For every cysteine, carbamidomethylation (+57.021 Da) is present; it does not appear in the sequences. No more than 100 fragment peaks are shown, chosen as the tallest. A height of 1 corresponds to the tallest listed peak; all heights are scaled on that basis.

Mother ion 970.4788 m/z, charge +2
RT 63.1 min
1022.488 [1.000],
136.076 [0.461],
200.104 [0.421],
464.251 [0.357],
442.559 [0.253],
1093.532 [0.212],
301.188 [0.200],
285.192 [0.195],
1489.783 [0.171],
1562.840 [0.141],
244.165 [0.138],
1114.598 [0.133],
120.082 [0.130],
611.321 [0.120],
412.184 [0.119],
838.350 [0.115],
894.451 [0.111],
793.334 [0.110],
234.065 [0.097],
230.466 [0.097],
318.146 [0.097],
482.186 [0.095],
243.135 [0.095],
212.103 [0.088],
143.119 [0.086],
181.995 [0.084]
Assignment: AAGLEYEIAPGEGAFYGPK
Confidence in the match: 90%
Other contenders: -
Monoisotopic mass: 1938.9363 Da
Explained intensity: 65%
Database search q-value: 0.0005
Source protein: Threonine--tRNA ligase (thrS, A0AA87NLQ4)
Measured neutral mass: 1938.943 Da
Peak assignments: 120.082 (imm(F)), 136.076 (imm(Y)), 200.104 (b3), 243.135 (int(LE)), 244.165 (y2), 301.188 (y3), 318.146 (int(YGP)), 412.184 (int(PGEGA)), 464.251 (y4), 611.321 (y5), 1022.488 (y10), 1093.532 (y11)

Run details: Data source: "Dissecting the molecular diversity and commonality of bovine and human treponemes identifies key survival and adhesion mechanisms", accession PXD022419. Enzymatic digestion was performed using trypsin. MS used: Q Exactive.